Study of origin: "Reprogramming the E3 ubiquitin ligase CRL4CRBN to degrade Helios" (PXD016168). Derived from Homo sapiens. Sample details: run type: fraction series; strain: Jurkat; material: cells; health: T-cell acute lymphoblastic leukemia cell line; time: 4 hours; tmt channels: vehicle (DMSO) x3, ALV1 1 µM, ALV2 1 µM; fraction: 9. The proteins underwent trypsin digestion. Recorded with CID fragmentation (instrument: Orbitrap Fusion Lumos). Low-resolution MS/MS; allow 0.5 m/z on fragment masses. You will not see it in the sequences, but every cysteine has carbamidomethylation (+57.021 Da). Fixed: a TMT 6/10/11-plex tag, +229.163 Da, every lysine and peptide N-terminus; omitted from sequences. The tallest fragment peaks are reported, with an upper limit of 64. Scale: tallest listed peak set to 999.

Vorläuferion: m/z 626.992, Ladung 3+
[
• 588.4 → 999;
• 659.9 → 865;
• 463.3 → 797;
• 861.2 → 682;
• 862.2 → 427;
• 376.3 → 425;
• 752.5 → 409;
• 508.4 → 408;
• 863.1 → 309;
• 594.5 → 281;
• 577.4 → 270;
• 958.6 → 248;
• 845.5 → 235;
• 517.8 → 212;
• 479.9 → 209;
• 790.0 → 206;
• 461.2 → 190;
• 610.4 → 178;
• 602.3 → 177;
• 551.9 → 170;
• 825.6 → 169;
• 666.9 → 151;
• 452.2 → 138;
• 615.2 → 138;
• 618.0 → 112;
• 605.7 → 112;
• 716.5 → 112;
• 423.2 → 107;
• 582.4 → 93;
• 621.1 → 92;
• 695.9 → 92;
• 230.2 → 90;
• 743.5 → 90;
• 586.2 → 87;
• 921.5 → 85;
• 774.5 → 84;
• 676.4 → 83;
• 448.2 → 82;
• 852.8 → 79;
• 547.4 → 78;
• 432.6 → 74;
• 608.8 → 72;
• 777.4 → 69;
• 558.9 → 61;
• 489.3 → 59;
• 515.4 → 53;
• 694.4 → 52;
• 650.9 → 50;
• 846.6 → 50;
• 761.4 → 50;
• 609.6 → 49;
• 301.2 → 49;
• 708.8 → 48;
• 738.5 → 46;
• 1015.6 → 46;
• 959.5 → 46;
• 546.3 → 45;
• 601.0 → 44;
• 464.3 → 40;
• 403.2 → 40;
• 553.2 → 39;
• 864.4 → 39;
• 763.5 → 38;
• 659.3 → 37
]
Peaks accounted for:
376.3	y1+
423.2	b6++
452.2	y6-H2O++
461.2	y6++
463.3	y2+
464.3	y2+ iso1
479.9	b7++
508.4	b8++
517.8	y7++
547.4	b3+
551.9	b9++
553.2	y8++
594.5	precursor-H3PO4+++
610.4	y3+
618.0	y10-H3PO4++
621.1	precursor-H2O+++
659.9	b11-H3PO4++
666.9	y10++
708.8	b11++
743.5	b12-H2O++
752.5	b12++
774.5	b5+
777.4	y4+
845.5	b6+
846.6	b6+ iso1
864.4	y5+
921.5	y6+
958.6	b7+
959.5	b7+ iso1
1015.6	b8+
Best hit: ETSNIALGSS(+79.97)FSK
Confidence in the match: almost certain
Mods: phosphorylation on S10
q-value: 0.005
Species: Homo sapiens
Stretches of unproven order: E1-S3, N4-I5